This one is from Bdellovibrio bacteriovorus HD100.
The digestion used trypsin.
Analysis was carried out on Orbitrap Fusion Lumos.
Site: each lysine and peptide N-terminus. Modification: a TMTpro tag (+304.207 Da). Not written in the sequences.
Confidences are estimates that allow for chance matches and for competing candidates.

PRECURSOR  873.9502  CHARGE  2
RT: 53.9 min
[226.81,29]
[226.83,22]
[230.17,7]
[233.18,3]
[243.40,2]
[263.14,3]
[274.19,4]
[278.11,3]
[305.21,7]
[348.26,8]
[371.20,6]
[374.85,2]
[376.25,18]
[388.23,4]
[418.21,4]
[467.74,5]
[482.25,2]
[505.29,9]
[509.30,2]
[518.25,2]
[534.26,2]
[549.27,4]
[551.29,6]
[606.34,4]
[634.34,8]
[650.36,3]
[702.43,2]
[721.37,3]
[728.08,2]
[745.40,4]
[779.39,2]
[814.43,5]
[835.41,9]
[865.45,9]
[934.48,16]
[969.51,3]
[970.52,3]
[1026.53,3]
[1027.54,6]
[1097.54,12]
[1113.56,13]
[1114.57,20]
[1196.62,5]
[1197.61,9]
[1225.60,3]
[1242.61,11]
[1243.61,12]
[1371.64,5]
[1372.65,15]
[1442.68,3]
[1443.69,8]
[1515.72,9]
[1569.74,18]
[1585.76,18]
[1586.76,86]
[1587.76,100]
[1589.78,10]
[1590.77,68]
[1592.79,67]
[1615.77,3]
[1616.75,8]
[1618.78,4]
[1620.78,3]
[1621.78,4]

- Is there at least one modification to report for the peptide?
  No, nothing to report.

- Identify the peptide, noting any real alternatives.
  AEESGGVYVYNVR
ID confidence: secure

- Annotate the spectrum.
  274.19 -> y(2) | 388.23 -> y(3) | 551.29 -> y(4) | 650.36 -> y(5) | 969.51 -> y(8) | 1026.53 -> y(9) | 1113.56 -> y(10) | 1242.61 -> y(11) | 1371.64 -> y(12) | 376.25 -> b(1) | 505.29 -> b(2) | 634.34 -> b(3) | 721.37 -> b(4) | 835.41 -> b(6) | 934.48 -> b(7) | 1097.54 -> b(8) | 1196.62 -> b(9) | 371.20 -> y(3)-NH3 | 534.26 -> y(4)-NH3 | 1225.60 -> y(11)-NH3 | 348.26 -> a(1) | 606.34 -> a(3) | 865.45 -> parent-NH3^2 | 305.21 -> cleaved tag | 970.52 -> y(8) iso1 | 1243.61 -> y(11) iso1

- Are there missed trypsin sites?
  None.

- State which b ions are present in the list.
  b1, b2, b3, b4, b6, b7, b8 and b9.

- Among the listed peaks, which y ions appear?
  y2, y3, y4, y5, y8, y9, y10, y11 and y12.